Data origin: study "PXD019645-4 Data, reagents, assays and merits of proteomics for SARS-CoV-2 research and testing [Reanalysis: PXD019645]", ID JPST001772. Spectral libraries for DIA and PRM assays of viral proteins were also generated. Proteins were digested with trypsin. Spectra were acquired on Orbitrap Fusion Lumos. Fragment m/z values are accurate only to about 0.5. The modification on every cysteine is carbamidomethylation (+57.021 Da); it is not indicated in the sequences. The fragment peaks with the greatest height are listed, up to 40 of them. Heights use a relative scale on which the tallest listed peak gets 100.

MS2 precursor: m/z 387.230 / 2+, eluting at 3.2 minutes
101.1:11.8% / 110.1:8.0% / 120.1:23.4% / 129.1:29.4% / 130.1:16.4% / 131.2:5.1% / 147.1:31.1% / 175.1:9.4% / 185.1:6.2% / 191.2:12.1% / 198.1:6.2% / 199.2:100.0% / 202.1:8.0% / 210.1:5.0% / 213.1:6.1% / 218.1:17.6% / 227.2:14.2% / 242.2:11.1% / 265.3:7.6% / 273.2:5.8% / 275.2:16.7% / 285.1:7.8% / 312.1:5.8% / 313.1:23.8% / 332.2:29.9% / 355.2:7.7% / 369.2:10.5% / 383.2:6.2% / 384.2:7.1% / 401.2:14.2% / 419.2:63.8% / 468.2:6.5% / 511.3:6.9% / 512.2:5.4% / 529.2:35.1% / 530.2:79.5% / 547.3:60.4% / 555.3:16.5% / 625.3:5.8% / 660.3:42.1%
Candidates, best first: {"LLQSGGAK": 0.99}
Mods: none; Formula: C33H60N10O11; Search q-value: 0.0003; Measured neutral mass: 772.445 Da; Stretches of unproven order: none
Assignments: 147.1 y1, 218.1 y2, 275.2 y3, 332.2 y4, 419.2 y5, 547.3 y6, 660.3 y7, 227.2 b2, 355.2 b3, 129.1 y1-H2O, 401.2 y5-H2O, 530.2 y6-NH3, 199.2 a2